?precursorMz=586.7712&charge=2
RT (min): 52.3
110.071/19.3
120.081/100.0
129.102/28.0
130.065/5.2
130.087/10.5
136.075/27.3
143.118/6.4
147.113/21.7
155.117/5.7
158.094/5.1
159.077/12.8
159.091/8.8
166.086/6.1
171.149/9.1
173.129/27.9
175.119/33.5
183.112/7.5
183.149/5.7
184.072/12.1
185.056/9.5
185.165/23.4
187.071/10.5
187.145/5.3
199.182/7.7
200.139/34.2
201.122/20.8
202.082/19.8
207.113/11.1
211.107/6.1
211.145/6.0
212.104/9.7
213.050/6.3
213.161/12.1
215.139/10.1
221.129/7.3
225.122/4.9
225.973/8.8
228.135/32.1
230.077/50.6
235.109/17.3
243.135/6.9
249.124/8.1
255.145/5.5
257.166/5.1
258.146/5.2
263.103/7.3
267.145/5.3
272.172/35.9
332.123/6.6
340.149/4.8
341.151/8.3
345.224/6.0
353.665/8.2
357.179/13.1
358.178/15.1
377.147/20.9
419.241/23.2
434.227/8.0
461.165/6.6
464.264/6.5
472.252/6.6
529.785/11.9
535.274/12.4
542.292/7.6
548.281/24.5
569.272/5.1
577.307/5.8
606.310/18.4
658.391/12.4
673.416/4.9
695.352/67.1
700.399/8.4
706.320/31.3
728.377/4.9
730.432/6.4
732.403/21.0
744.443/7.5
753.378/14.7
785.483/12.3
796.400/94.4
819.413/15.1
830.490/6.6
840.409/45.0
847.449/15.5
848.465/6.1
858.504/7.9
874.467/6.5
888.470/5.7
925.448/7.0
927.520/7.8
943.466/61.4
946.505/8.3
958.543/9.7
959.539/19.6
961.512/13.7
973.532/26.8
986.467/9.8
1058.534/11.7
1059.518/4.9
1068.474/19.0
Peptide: NDFTFEFPR
How sure: secure
Modifications: none
Formula: C55H73N13O16
Theoretical neutral mass: 1171.5298 Da
Precursor error: -1.7 ppm
Share of listed intensity explained: 36%
Bond coverage: 7 of 8
Neutral mass: 1171.528 Da
Order not fixed by the main ion series: N1-D2
Ion assignments: {"F immonium": 120.081, "y1-NH3+": 158.094, "y1+": 175.119, "a2+": 202.082, "b2-NH3+": 213.050, "b2+": 230.077, "y2-NH3+": 255.145, "y2+": 272.172, "b3+": 377.147, "y3+": 419.241, "b4-NH3+": 461.165, "y4+": 548.281, "y5+": 695.352, "y6+": 796.400, "y7+": 943.466}

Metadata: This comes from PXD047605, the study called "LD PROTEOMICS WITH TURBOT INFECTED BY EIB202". The sample material stems from Scophthalmus maximus. Sample details: material: liver lipid droplets; time: 48 hours post-injection; treatment: PBS injection (control). Protein cleavage by trypsin. The mass spectrometer used was Q Exactive HF, with HCD as the fragmentation method.